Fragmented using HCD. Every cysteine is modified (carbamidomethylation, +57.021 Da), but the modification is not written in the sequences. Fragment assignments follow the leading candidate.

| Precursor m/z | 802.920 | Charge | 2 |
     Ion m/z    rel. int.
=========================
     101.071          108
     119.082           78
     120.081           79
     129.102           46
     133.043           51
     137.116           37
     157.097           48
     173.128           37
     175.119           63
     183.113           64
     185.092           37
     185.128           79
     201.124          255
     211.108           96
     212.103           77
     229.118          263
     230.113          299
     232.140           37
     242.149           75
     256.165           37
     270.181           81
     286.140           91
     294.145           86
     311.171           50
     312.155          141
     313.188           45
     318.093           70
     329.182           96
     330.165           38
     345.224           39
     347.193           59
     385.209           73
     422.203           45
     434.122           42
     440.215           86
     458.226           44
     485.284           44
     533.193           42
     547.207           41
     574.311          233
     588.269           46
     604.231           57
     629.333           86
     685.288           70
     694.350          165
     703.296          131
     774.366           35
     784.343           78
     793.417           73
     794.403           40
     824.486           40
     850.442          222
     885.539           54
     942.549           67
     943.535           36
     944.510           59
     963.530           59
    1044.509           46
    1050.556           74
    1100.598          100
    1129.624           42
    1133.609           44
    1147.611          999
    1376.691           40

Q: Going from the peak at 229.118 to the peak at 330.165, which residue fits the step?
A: With a residue mass of 101.048, threonine (T) matches the gap of 101.047.

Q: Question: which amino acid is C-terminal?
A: R = arginine.

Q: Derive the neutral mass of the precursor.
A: 1603.825 Da, the result of (m/z minus 1.00728) times 2.

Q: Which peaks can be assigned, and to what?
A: 175.119 (y1 +R); 232.140 (y2 +G); 345.224 (y3 +L); 694.350 (y6 +GYE); 793.417 (y7 +V); 850.442 (y8 +G); 963.530 (y9 +L); 1050.556 (y10 +S); 1147.611 (y11 +P); 574.311 (y11++); 229.118 (b2 +EV); 330.165 (b3 +T); 458.226 (b4 +Q); 629.333 (y12-H2O++); 211.108 (b2-H2O); 312.155 (b3-H2O); 440.215 (b4-H2O); 201.124 (a2); 794.403 (prec-NH3++); 129.102 (internal GV-CO); 157.097 (internal GV); 185.092 (internal PS); 212.103 (internal TQ-H2O); 230.113 (internal TQ); 270.181 (internal LGV); 311.171 (internal VTQ-H2O); 329.182 (internal VTQ); 101.071 (imm(Q))

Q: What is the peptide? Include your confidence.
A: EVTQPSLGVGYELGR [99%]

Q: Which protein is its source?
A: 5-hydroxymethyl-dUMP N-hydrolase (DNPH1, O43598), residues 93 to 107.

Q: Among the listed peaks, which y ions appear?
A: y1, y2, y3, y6, y7, y8, y9, y10 and y11.

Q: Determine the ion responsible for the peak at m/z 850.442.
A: What appears at m/z 850.442 is y8, namely the last 8 residues (GVGYELGR), charge 1+.

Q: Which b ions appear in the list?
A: b2, b3 and b4.